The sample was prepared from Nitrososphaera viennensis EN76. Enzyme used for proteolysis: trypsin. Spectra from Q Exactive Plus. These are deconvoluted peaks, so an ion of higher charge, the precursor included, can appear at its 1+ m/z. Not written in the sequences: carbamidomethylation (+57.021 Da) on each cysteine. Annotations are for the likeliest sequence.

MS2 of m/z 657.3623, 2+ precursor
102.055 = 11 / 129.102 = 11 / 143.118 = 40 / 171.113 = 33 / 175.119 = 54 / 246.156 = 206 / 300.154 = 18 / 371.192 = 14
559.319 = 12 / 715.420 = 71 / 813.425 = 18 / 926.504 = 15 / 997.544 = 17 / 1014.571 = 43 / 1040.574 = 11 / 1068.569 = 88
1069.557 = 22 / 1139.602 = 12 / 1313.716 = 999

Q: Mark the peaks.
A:
| m/z | ion |
|---|---|
| 1313.716 | p |
| 246.156 | y2 |
| 1068.569 | b10 |
| 715.420 | y6 |
| 175.119 | y1 |
| 1014.571 | y9 |
| 143.118 | a2 |
| 171.113 | b2 |
| 813.425 | y7-NH3 |
| 300.154 | b3 |
| 997.544 | y9-NH3 |
| 926.504 | y8-NH3 |
| 371.192 | b4 |
| 559.319 | y5 |
| 1139.602 | b11 |
| 102.055 | E immonium |
| 1040.574 | a10 |

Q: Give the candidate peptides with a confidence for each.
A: GLEALDRLAEAR - very high, 99%